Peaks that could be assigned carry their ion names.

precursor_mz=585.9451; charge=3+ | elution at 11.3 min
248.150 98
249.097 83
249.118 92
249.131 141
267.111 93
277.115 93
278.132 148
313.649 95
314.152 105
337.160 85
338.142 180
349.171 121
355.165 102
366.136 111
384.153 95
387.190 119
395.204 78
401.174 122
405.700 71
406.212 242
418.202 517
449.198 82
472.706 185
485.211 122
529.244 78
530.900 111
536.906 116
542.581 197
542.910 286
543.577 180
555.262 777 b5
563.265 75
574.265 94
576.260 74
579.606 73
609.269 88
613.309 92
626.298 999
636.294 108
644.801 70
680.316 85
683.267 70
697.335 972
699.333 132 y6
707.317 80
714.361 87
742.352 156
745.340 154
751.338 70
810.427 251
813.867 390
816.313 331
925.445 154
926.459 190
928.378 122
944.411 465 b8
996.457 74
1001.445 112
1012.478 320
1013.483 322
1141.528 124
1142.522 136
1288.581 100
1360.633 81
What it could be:
* VPPC[+57.0215]TC[+57.0215]QTLAHNTEK (tentative, 60%)
* none of these (tentative, 40%)
Measured neutral mass: 1754.813 Da
Looks chimeric with: KHEAFESDLAAHQDR, 3+, precursor 585.28. Ions: b3 at 395.204 | y3 at 418.202 | b5 at 613.309 | y5 at 626.298 | y6 at 697.335 | b6 at 742.352 | y7 at 810.427 | y8 at 925.445 | y9 at 1012.478 | y10 at 1141.528

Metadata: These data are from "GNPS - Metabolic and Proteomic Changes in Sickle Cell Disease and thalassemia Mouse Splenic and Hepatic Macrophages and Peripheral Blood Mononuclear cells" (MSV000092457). The specimen is from Mus musculus. The sample: material: spleen macrophages; health: beta-thalassemia; genotype: Hbbth3/+ (heterozygous beta1/beta2 globin deletion). Peptides were produced with trypsin as the protease. The mass spectrometer used for acquisition was timsTOF Pro 2.